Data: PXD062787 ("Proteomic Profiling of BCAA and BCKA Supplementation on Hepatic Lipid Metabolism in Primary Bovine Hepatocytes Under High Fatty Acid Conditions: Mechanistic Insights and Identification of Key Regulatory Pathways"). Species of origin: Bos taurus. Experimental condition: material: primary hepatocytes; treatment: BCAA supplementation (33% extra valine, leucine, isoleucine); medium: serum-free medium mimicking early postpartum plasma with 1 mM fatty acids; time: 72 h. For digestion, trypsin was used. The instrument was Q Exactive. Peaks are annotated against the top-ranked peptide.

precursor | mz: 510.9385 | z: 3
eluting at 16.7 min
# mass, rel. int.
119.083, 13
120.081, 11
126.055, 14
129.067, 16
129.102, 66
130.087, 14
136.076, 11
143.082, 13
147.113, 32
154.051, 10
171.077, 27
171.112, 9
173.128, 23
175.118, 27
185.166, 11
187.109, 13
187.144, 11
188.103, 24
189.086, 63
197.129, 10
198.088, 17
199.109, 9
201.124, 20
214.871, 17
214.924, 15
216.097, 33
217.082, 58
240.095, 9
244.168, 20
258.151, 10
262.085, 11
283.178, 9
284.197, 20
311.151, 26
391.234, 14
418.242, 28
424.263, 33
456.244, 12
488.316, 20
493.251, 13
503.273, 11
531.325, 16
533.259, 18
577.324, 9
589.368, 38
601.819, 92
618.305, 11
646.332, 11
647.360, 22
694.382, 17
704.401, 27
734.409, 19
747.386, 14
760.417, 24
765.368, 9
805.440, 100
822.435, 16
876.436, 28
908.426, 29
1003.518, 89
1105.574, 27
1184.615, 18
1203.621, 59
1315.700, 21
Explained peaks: 147.11 is y1 | 533.26 is y4 | 646.33 is y5 | 747.39 is y6 | 876.44 is y7 | 1105.57 is y9 | 601.82 is y10²⁺ | 1315.70 is y11 | 216.10 is b2 | 129.10 is y1-H2O | 130.09 is y1-NH3 | 1184.62 is y10-H2O | 198.09 is b2-H2O | 188.10 is a2 | 456.24 is internal-PTKE
Proposed peptide: NTLPTKETIEQEK
How sure: confident
Modified residues: none | Elemental formula: C65H111N17O25 | Calculated mass: 1529.7937 Da | Cleavages seen: 8 of 12 | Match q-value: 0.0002 | Species: Bos taurus | Order not shown by the fragments: N1-T2, T5-K6, E10-E12